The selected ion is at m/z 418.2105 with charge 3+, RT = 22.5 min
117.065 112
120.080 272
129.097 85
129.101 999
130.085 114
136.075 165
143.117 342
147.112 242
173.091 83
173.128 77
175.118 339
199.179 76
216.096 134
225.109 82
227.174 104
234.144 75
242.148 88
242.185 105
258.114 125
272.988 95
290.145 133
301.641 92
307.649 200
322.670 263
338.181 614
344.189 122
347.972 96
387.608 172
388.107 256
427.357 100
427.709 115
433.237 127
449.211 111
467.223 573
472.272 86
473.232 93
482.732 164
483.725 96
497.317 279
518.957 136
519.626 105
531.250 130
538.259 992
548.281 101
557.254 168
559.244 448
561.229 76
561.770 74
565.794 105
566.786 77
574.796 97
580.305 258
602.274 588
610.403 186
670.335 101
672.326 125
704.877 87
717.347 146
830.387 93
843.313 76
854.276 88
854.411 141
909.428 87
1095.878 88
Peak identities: a1 at 117.065 | Y immonium at 136.075 | y1 at 175.118 | b2 at 216.096 | y3-H2O(2+) at 225.109 | b5(2+) at 301.641 | y2 at 338.181 | b3 at 344.189 | y3-H2O at 449.211 | y3 at 467.223 | b4 at 473.232 | y4 at 538.259 | b5 at 602.274 | y7 at 909.428
Likeliest peptide: (cam)-SAKEEIAEYR 55%

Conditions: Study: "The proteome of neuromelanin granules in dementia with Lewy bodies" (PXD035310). organism=Homo sapiens. Exploratory study of the proteome of neuromelanin granules and the surrounding substantia nigra tissue, isolated by laser microdissection from post-mortem brains of dementia with Lewy bodies cases and healthy controls. Global label-free data-dependent proteomics was validated by targeted parallel reaction monitoring. The peptides result from digestion with trypsin. Fragmentation: HCD; instrument: Orbitrap Fusion Lumos.